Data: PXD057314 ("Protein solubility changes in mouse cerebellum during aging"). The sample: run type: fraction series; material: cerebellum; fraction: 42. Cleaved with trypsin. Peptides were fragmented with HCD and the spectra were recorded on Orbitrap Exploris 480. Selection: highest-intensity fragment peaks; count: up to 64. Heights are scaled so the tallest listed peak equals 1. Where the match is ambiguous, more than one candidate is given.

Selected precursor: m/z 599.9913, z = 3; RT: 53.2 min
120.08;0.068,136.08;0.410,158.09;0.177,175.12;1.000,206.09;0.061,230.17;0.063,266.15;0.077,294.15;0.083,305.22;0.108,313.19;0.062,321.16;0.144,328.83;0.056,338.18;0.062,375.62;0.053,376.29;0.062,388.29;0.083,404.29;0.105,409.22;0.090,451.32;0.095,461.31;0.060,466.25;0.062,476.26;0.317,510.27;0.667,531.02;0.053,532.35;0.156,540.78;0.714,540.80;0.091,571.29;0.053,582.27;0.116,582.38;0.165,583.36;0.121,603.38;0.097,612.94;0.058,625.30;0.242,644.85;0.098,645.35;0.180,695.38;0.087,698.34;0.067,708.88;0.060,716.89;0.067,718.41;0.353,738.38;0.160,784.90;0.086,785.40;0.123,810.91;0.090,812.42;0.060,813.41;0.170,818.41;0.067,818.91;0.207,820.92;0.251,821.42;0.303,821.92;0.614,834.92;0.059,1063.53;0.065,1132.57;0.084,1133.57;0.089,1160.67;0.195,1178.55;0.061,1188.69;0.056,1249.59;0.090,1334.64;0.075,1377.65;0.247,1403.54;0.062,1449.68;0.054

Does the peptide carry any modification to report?
Yes, it is modified: a TMTpro tag on the N-terminus.

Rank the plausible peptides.
#1 (+304.21)-VGAADEGRIDTAYR, 99%

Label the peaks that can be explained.
imm Y (136.08); y1-NH3 (158.09); y1 (175.12); intact tag (305.22); y2-NH3 (321.16); y2 (338.18); a1 (376.29); b1 (404.29); y3 (409.22); b2 (461.31); y8^2 (476.26); y4 (510.27); b3 (532.35); y9^2 (540.78); b4 (603.38); y5 (625.30); b10^2 (644.85); b11^2 (695.38); b5 (718.41); y6 (738.38); b13^2 (812.42); y9-NH3 (1063.53); y10-NH3 (1178.55); y11-NH3 (1249.59); y13-NH3 (1377.65)

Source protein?
Alanine--tRNA ligase, mitochondrial (Aars2, Q14CH7), residues 304 to 317.

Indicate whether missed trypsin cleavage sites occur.
1 (after R8).

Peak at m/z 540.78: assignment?
Ion y9^2 is the peak at m/z 540.78: the last 9 residues (EGRIDTAYR), charge 2+.

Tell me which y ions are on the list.
y1, y2, y3, y4, y5, y6, y8 and y9.